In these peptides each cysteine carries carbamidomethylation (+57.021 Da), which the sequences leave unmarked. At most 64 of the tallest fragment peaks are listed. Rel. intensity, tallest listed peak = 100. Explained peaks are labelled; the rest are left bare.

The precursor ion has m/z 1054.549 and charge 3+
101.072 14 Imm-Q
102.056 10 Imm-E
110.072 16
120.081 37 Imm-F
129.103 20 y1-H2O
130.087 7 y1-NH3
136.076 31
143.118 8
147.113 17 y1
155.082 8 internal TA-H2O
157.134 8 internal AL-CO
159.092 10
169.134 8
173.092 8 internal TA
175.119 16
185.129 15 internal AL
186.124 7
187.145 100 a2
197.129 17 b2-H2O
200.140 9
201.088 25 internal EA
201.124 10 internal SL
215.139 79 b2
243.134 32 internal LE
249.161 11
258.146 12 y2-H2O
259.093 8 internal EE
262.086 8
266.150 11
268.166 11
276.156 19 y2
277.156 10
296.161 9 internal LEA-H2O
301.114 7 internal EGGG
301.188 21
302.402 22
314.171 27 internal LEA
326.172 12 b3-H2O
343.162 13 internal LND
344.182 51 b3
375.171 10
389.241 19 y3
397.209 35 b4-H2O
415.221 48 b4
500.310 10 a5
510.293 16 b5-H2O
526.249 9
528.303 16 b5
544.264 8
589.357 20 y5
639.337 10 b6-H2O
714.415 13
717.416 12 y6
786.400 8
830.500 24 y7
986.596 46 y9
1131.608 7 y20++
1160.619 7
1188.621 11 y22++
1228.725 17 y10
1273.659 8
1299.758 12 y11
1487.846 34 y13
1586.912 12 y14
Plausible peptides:
- TLEALEEGGGELNDFVSTAK(+114.04)GVLQSLIEK [0.99]
PTMs: a diglycine remnant of ubiquitin on K20 | Molecular formula: C137H225N35O50 | Calculated monoisotopic mass: 3160.6140 Da | Intensity explained: 78% | Bonds covered: 17 of 28 | Taxon: Homo sapiens | Residues whose order the peaks leave open: T1-L2, G10-F15, S17-T18, G21-V22, S25-L26

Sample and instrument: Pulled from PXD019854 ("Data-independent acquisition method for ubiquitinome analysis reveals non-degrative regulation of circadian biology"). Species: Homo sapiens. Conditions of this sample: strain: U2OS; material: cells; treatment: MG132 (proteasome inhibitor); dose: 10 µM; time: 4 h; medium: DMEM with 10% fetal bovine serum; extract: diGly (K-ε-GG) antibody enrichment; fraction: pool P2. The proteins had been digested by trypsin. Tandem mass spectra were obtained on Q Exactive by means of HCD fragmentation.